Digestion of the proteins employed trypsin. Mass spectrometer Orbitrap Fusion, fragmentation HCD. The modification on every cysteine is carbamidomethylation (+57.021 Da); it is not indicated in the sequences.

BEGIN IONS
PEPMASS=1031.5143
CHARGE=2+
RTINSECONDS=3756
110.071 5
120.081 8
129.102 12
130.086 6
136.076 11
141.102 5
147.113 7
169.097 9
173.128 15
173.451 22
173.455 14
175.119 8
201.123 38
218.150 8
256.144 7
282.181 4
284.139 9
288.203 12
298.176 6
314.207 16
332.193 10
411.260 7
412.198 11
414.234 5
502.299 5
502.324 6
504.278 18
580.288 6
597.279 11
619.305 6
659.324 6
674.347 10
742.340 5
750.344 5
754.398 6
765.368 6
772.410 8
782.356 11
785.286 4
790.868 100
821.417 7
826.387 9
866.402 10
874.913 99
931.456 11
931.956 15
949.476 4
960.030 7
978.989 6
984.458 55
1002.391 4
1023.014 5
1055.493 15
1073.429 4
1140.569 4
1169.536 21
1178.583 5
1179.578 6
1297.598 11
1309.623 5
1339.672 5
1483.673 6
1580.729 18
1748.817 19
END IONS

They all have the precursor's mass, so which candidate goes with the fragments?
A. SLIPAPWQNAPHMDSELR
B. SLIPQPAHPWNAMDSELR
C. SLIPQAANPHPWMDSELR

(A)
b and y ions with a match: 20 for A, 12 for B and 12 for C.

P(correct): 99%
Assignments:
* 110.071 = immonium H
* 141.102 = int PA-28
* 169.097 = int PA
* 173.128 = a2
* 175.119 = y1
* 201.123 = b2
* 256.144 = int PW-28
* 282.181 = int IPA
* 284.139 = int PW
* 288.203 = y2
* 314.207 = b3
* 411.260 = b4
* 412.198 = int PWQ
* 504.278 = y4
* 580.288 = int PAPWQ
* 597.279 = int PWQNA
* 619.305 = y5
* 742.340 = y12^2
* 750.344 = y6
* 782.356 = y13-17^2
* 790.868 = y13^2
* 826.387 = y14^2
* 866.402 = y15-17^2
* 874.913 = y15^2
* 931.456 = y16^2
* 931.956 = y16^2 iso1
* 978.989 = y17-18^2
* 984.458 = y8
* 1055.493 = y9
* 1169.536 = y10
* 1297.598 = y11
* 1483.673 = y12
* 1580.729 = y13
* 1748.817 = y15